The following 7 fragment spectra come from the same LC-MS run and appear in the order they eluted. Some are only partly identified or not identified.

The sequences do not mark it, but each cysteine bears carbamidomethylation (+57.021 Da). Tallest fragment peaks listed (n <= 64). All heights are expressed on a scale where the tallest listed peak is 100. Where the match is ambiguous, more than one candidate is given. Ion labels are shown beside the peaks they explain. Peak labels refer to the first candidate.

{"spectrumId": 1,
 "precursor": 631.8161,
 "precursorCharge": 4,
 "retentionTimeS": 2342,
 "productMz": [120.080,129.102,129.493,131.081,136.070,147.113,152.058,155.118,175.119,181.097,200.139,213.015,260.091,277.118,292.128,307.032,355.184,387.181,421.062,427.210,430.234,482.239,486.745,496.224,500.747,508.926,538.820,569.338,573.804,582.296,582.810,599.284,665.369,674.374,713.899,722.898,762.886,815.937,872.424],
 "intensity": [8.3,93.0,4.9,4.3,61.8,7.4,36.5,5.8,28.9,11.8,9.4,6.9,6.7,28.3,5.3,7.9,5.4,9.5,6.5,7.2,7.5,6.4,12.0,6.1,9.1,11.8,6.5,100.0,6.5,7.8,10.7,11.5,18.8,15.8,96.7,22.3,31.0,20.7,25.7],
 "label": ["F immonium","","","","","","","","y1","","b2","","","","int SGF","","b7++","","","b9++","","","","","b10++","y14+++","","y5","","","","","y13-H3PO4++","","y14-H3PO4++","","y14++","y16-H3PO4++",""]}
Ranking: {"KAPSTSHSGFPPVANGPRS[Phospho]PPSLR": 0.90}
Elemental formula: C107H171N34O35P
Species: Homo sapiens

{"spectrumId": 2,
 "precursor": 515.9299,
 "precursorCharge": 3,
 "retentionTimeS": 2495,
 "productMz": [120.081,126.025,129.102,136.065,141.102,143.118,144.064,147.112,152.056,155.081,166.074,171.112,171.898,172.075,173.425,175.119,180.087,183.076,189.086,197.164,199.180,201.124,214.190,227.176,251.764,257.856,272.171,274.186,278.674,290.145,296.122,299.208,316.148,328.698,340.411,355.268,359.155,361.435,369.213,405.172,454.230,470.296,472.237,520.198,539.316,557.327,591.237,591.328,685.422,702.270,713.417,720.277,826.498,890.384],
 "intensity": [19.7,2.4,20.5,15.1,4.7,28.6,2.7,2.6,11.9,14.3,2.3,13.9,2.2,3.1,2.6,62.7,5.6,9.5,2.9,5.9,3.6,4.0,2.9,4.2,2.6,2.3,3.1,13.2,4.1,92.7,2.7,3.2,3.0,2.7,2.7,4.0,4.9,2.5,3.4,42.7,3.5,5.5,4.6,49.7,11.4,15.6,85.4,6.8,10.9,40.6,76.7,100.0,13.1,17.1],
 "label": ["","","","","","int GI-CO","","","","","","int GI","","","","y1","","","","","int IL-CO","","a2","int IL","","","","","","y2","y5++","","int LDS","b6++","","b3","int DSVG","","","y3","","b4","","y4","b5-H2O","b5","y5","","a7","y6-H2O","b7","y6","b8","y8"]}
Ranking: {"KILDSVGIEADDDR": 0.99}
Elemental formula: C64H108N18O26
Species: Homo sapiens

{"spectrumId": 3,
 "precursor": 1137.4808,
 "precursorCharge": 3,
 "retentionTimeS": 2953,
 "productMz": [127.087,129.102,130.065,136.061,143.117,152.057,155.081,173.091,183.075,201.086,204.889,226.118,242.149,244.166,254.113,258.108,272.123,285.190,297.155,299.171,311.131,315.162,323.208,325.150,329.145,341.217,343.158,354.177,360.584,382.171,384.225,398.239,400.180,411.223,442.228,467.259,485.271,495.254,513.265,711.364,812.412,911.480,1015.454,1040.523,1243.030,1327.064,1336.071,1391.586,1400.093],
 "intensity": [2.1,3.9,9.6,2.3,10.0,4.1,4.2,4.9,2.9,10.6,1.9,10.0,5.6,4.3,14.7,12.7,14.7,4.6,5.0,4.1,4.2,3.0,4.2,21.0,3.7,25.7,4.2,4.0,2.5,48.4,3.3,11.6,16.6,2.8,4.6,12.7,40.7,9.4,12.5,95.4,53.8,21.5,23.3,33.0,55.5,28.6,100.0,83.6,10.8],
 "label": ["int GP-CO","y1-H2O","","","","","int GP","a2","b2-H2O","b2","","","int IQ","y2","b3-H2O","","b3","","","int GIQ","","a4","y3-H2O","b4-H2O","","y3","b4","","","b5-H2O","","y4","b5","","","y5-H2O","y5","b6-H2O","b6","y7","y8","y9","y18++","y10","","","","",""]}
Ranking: {"EAAAGIQWS[Phospho]EEETEDEEEEKEVTPESGPPK": 0.85}
Elemental formula: C140H213N34O63P
Species: Homo sapiens

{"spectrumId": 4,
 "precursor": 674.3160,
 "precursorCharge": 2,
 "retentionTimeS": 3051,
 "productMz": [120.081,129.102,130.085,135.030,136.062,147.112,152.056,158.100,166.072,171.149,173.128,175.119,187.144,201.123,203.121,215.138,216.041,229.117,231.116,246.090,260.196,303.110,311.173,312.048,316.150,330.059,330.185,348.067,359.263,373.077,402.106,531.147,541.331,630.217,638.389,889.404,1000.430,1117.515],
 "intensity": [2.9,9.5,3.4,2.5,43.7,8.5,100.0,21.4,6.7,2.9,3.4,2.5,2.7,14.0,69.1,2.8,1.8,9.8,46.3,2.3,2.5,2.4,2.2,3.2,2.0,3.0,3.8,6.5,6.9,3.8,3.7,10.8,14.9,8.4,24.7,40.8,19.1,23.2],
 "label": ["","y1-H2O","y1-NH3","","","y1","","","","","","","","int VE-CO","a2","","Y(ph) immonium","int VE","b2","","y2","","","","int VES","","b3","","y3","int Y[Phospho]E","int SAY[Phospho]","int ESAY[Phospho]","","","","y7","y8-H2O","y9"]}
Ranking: {"MVVESAY[Phospho]EVIK": 0.95}
Elemental formula: C57H95N12O21PS
Species: Homo sapiens

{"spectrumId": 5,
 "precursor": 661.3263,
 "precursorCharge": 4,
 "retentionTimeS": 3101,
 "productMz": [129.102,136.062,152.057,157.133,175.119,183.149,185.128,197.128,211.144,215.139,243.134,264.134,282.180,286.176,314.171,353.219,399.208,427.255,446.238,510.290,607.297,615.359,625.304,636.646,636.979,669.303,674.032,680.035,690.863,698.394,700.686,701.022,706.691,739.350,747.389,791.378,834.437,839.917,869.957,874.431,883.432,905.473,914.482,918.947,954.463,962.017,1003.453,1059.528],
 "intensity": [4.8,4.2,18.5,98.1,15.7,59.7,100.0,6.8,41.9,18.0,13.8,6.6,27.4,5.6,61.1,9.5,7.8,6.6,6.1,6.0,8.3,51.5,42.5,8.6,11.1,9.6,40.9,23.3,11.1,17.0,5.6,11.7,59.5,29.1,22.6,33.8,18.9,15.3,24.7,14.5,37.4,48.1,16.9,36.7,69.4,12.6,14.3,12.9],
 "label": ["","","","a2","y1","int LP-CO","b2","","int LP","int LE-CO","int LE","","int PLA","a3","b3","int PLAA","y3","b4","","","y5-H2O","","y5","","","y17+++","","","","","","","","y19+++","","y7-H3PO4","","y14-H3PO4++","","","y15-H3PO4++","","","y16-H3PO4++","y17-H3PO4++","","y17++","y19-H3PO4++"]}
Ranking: {"ALELPLAASSIPRPRT[Phospho]PS[Phospho]PESHR": 0.50, "ALELPLAASS[Phospho]IPRPRTPS[Phospho]PESHR": 0.40, "ALELPLAAS[Phospho]SIPRPRTPS[Phospho]PESHR": 0.05}
These differ only in where the modification sits.
Species: Homo sapiens

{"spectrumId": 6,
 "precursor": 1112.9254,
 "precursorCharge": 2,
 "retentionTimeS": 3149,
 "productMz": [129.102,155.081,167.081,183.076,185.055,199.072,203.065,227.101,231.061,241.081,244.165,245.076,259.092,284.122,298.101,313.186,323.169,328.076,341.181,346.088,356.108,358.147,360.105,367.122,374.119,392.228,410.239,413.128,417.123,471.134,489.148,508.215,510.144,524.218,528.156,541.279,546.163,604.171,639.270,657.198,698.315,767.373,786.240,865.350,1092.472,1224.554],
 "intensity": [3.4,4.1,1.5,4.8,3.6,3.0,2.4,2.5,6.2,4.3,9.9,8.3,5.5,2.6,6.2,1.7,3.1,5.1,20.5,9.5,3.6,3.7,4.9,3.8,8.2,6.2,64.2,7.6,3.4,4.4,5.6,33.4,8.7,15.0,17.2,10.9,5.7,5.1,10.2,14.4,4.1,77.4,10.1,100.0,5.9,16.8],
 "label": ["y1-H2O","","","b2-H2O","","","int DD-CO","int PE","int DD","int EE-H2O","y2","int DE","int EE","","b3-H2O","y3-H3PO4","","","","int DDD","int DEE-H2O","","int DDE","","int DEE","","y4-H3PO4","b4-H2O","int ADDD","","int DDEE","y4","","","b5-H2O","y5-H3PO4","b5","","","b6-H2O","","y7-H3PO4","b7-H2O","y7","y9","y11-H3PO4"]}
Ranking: {"EADDDEEVDDNIPEMPS[Phospho]PK": 0.90}
Elemental formula: C87H134N21O43PS
Species: Homo sapiens

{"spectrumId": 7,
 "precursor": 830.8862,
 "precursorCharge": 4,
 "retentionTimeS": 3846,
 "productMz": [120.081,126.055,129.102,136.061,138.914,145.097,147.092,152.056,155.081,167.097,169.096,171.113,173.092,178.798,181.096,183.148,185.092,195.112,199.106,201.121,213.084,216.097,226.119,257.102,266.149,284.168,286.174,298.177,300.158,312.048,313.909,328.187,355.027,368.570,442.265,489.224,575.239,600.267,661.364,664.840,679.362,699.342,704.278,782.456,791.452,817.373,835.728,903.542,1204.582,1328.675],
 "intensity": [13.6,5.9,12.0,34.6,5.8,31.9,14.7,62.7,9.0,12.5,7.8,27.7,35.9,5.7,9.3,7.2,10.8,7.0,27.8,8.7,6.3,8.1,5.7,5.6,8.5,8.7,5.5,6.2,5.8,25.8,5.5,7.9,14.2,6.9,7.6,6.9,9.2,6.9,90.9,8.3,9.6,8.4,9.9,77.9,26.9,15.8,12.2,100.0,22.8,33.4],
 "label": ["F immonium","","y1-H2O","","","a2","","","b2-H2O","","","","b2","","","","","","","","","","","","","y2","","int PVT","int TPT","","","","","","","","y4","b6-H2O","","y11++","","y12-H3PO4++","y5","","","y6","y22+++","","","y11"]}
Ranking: {"TAESQTPTPSATSFFSGKS[Phospho]PVTTLLECMHK": 0.40, "TAESQT[Phospho]PTPSATSFFSGKSPVTTLLECMHK": 0.15, "TAESQTPT[Phospho]PSATSFFSGKSPVTTLLECMHK": 0.10, "TAES[Phospho]QTPTPSATSFFSGKSPVTTLLECMHK": 0.10}
These differ only in where the modification sits.

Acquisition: Sample: Homo sapiens. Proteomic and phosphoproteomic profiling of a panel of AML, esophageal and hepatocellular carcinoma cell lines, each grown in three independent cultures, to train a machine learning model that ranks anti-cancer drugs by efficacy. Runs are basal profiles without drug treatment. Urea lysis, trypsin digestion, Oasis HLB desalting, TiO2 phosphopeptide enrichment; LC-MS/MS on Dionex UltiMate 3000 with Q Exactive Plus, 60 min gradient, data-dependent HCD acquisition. Experimental condition: material: cancer cell line. Protein cleavage by trypsin. Run on Q Exactive Plus.